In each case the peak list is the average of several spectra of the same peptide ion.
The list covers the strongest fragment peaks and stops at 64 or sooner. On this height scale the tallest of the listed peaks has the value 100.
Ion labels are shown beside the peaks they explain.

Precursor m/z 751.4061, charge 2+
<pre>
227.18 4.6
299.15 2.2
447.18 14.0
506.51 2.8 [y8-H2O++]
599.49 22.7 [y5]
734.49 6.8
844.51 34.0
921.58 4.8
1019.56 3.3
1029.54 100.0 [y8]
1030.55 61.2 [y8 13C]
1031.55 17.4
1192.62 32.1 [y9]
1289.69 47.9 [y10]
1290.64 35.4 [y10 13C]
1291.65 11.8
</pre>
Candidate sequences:
- VIPYWN[Deamidated]ETILPR, high
Mods: deamidation on N6
Theoretical neutral mass: 1500.7977 Da
Matched intensity: 75%
Taxon: Escherichia coli
Residues whose order the peaks leave open: V1-I2, W5-E7, T8-R12

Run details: The biological material was derived from Escherichia coli. Fragmentation mode: HCD. Fragment m/z values are accurate only to about 0.5.